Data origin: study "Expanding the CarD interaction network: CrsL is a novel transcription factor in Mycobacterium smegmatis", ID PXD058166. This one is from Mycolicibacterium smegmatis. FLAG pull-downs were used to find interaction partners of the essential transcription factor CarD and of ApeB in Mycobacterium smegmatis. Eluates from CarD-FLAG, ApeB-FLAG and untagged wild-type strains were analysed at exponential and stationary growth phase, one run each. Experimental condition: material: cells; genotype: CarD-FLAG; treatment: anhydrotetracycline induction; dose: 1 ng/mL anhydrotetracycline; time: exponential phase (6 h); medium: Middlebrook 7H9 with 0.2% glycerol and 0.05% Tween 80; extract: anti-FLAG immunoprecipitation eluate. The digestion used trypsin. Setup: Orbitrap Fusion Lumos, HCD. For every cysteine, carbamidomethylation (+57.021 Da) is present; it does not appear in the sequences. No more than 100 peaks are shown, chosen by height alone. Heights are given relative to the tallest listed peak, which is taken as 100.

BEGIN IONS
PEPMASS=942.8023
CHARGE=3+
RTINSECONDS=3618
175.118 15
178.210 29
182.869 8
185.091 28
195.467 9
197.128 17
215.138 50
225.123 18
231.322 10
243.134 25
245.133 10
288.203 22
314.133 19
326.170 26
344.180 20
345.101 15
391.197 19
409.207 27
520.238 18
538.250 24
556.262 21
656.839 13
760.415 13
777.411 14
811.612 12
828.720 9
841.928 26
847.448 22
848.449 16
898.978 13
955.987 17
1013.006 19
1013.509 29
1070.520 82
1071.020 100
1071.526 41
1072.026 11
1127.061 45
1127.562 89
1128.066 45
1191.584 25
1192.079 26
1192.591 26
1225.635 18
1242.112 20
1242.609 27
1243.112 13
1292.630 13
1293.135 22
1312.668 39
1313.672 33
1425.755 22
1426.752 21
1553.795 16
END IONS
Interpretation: ELTTEIDNN(deam)IEQISSYKSEITELR (prob. 80%) / ELTTEIDN(deam)NIEQISSYKSEITELR (prob. 15%)
The doubt is over which residue is modified.
Protein's organism: Homo sapiens
Neutral mass: 2825.385 Da
Annotation under the best match:
y1: 175.118
y2: 288.203
y6: 760.415
y7: 847.448
y10: 1225.635
y11: 1312.668
y11++: 656.839
y12: 1425.755
y13++: 777.411
y14++: 841.928
y16++: 955.987
y17++: 1013.006
y18++: 1070.520
y19++: 1127.061
y20++: 1191.584
y21++: 1242.112
y22++: 1292.630
b2: 243.134
b3: 344.180
b2-H2O: 225.123
b3-H2O: 326.170
b5-H2O: 556.262
a2: 215.138
internal-DNN(deam): 345.101
y7 isotope: 848.449
y17++ isotope: 1013.509
y18++ isotope: 1071.020
y18++ 2nd isotope: 1071.526
y18++ 3rd isotope: 1072.026
y19++ isotope: 1127.562
y19++ 2nd isotope: 1128.066
y20++ isotope: 1192.079
y20++ 2nd isotope: 1192.591
y21++ isotope: 1242.609
y21++ 2nd isotope: 1243.112
y22++ isotope: 1293.135
y11 isotope: 1313.672
y12 isotope: 1426.752